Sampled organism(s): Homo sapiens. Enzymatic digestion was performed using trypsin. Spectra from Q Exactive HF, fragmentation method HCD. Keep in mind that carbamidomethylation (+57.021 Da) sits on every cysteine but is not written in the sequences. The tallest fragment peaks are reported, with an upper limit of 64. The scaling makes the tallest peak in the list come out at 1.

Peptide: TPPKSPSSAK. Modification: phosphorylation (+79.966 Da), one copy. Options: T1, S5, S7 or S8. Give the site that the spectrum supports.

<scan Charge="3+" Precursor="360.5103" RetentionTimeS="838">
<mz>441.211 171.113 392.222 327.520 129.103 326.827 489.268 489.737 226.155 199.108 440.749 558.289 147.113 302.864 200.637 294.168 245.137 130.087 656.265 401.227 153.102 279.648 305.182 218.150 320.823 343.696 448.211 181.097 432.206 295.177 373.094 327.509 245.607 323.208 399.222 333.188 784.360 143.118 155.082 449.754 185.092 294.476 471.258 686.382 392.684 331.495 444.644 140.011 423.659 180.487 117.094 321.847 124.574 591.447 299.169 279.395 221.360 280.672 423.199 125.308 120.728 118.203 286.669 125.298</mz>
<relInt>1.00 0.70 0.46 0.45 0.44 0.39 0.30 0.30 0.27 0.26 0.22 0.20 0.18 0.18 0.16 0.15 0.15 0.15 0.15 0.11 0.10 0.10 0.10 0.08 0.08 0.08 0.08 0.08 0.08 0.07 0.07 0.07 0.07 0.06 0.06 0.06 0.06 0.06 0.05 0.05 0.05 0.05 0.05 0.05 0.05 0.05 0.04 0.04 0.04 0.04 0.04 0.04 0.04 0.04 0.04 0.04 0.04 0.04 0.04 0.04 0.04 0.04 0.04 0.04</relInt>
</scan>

Site: S5. Peptide: TPPKS(ph)PSSAK. The site that agrees with y5++ at 245.137 and y5+ at 489.268 is S5 and not S7. y5++ at 245.137, y3+ at 305.182 and y5+ at 489.268: consistent with S5, not with S8. The signal assigned to b2+ at 199.108, y8++ at 441.211 and y9++ at 489.737 is compatible with S5 and not with T1.

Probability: 98%
Assignments: y1-H2O+ = 129.103; y1-NH3+ = 130.087; y1+ = 147.113; a2+ = 171.113; b2-H2O+ = 181.097; PS internal = 185.092; b2+ = 199.108; y2+ = 218.150; PK internal = 226.155; y5++ = 245.137; y6-H3PO4++ = 279.648; y8+++ = 294.476; y3+ = 305.182; PPK internal = 323.208; y9+++ = 326.827; y7-H3PO4++ = 343.696; y8-H3PO4++ = 392.222; y7++ = 392.684; y8-H2O++ = 432.206; y9-H3PO4++ = 440.749; y8++ = 441.211; y5-H2O+ = 471.258; y5+ = 489.268; y9++ = 489.737; y6-H3PO4+ = 558.289; y6+ = 656.265; y7-H3PO4+ = 686.382; y7+ = 784.360